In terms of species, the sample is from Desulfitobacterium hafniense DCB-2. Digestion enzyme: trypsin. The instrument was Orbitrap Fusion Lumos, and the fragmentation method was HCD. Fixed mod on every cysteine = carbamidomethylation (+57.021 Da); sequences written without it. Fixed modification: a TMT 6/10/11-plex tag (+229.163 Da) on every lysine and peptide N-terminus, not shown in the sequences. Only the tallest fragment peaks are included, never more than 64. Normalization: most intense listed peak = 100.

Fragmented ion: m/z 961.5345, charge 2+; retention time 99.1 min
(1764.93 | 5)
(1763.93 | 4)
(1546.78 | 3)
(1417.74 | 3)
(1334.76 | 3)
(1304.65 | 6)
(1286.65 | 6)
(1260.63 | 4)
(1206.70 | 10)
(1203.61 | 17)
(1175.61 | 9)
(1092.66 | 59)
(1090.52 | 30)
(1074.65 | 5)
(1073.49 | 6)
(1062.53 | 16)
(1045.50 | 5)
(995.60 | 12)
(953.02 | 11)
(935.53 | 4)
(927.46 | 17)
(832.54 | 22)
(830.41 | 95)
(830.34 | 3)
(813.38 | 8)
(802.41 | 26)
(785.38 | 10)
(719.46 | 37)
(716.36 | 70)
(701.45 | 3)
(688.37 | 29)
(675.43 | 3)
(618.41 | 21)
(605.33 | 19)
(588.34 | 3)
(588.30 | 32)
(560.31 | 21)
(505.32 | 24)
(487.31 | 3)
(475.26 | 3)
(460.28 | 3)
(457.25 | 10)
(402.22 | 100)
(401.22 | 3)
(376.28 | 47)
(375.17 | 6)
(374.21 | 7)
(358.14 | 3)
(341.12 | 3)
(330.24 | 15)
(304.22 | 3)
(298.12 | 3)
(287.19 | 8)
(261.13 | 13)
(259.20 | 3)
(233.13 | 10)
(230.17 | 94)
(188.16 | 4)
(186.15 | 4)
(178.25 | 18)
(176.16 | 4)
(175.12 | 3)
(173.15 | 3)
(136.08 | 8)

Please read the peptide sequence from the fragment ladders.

In neutral form, the 2+ precursor at m/z 961.5345 has a mass of 1921.054 Da.

y series, read from the C-terminus, beginning at water plus a proton (19.018):
y1 376.28: +357.26 = K(+229.16)
y2 505.32: +129.04 = E
y3 618.41: +113.09 = L/I
y4 719.46: +101.05 = T
y5 832.54: +113.08 = L/I
y6 995.60: +163.06 = Y
y7 1092.66: +97.06 = P
y8 1206.70: +114.04 = N
y9 1334.76: +128.06 = Q
Step from the last y ion to MH+: 587.30 = residues not identified by this step

b series, N-terminal end first, starting from the mass of a proton (1.007):
b1 287.19: +286.18 = G with the terminal +229.16
b2 402.22: +115.03 = D
b3 588.30: +186.08 = W
b4 716.36: +128.06 = Q
b5 830.41: +114.05 = N
b6 927.46: +97.05 = P
b7 1090.52: +163.06 = Y
b8 1203.61: +113.09 = L/I
b9 1304.65: +101.04 = T
b10 1417.74: +113.09 = L/I
b11 1546.78: +129.04 = E
From the last b ion to the whole peptide (MH+ - H2O): 357.27 = K(+229.16)

The assignment is GDWQNPYLTLEK, and calculation gives its mass as 1921.035 Da. Telling L from I takes more than these masses.

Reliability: 99%
Identified fragments:
y1 376.28
y2 505.32
y3 618.41
y4 719.46
y5 832.54
y6 995.60
y7 1092.66
y8 1206.70
y9 1334.76
b1 287.19
b2 402.22
b3 588.30
b4 716.36
b5 830.41
b6 927.46
b7 1090.52
b8 1203.61
b9 1304.65
b10 1417.74
b11 1546.78
y2-H2O 487.31
y4-H2O 701.45
y7-H2O 1074.65
b5-NH3 813.38
b7-NH3 1073.49
b9-H2O 1286.65
a1 259.20
a3 560.31
a4 688.37
a5 802.41
a7 1062.53
a8 1175.61
parent-NH3 2+ 953.02
PY-CO internal 233.13
PY internal 261.13
PYL internal 374.21
NPY internal 375.17
PYLT internal 475.26
PYLTL internal 588.34
immonium Y 136.08
whole tag 230.17